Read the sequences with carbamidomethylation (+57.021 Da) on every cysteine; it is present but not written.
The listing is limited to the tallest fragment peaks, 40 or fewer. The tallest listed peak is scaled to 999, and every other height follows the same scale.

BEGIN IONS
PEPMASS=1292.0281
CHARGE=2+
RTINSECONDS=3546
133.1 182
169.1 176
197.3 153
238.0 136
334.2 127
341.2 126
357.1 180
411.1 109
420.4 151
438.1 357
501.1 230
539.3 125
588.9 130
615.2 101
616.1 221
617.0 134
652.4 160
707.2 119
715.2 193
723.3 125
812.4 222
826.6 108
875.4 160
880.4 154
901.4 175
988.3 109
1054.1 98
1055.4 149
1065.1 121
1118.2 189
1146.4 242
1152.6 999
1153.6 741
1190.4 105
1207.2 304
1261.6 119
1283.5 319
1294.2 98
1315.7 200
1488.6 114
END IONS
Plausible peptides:
1. DFSPVCGSDMATYPNECTLCMK, very likely, 90%
Elemental formula: C106H163N27O38S5
Monoisotopic mass: 2582.0256 Da
Explained intensity: 41%
Backbone bonds with an ion: 6 of 21
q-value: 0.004
Observed mass: 2582.042 Da
Order not shown by the fragments: D1-T12, N15-E16, T18-L19, C20-K22
Identified fragments: 438.1: y(3), 652.4: y(5), 812.4: y(6), 1055.4: y(8), 1152.6: y(9), 1315.7: y(10), 420.4: y(3)-H2O, 1283.5: precursor-H2O²⁺, 1153.6: y(9) isotope

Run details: Sample: Sus scrofa domesticus. Protease: trypsin. Tandem mass spectra were obtained by HCD. Low-resolution MS/MS; allow 0.5 m/z on fragment masses.